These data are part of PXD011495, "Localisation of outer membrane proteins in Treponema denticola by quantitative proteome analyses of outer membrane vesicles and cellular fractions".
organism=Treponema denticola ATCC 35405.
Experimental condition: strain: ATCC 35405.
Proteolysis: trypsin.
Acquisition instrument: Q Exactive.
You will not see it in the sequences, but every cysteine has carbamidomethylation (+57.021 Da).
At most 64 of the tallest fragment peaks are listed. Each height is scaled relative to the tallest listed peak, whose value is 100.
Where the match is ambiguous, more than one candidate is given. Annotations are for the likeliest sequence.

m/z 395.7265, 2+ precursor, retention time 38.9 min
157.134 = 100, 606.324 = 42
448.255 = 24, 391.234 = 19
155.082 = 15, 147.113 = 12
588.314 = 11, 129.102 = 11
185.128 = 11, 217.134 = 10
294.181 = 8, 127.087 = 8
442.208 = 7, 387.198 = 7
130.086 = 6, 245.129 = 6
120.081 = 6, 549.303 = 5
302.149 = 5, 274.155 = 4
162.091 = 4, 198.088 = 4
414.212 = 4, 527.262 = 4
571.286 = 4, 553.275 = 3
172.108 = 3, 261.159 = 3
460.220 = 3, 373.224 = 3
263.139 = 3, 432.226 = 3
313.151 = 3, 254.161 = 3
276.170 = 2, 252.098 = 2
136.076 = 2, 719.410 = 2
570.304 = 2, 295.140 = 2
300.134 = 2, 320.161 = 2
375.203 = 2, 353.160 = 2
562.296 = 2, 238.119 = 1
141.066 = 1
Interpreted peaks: 147.113 = y1, 294.181 = y2, 391.234 = y3, 448.255 = y4, 549.303 = y5, 606.324 = y6, 719.410 = y7, 185.128 = b2, 129.102 = y1-H2O, 130.086 = y1-NH3, 276.170 = y2-H2O, 373.224 = y3-H2O, 588.314 = y6-H2O, 157.134 = a2, 127.087 = internal-GP-CO, 155.082 = internal-GP, 217.134 = internal-PF-CO, 245.129 = internal-PF, 302.149 = internal-GPF, 313.151 = internal-GTGP, 120.081 = F immonium
Interpretation: AIGTGPFK
Match probability: 0.99
Formula: C37H59N9O10
Share of listed intensity explained: 80%
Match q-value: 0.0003
Protein's organism: Treponema denticola